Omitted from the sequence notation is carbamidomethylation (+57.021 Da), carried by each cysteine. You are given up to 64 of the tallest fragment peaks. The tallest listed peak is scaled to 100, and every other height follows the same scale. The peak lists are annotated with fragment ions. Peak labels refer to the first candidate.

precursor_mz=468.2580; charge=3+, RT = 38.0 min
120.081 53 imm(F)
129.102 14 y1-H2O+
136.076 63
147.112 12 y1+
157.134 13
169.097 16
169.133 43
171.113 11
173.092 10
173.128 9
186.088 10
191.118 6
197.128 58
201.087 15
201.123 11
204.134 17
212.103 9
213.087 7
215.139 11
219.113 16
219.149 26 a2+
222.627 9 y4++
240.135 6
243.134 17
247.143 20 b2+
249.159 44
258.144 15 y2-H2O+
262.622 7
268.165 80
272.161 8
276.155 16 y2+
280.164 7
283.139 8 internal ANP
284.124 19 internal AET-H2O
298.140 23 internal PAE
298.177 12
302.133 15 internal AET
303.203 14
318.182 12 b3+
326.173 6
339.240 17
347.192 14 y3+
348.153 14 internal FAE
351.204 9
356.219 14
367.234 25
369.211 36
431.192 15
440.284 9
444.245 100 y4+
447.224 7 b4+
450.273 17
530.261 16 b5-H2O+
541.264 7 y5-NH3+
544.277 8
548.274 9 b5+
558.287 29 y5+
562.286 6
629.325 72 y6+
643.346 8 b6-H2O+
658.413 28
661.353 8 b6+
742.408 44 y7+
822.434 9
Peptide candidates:
1. VFAETLLANPAEK [0.99]
Modifications: none
Theoretical neutral mass: 1401.7504 Da
Explained intensity: 44%
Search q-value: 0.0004
Neutral mass: 1401.752 Da
Order taken from the database: V1-F2

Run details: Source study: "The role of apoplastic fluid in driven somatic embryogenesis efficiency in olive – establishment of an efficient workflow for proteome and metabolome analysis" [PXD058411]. The sample was sourced from Olea europaea subsp. europaea. Sample conditions: strain: cultivar Galega vulgar, embryogenic line; material: conditioned culture medium (secretome). Proteolysis: trypsin. These spectra were measured on Orbitrap Exploris 240.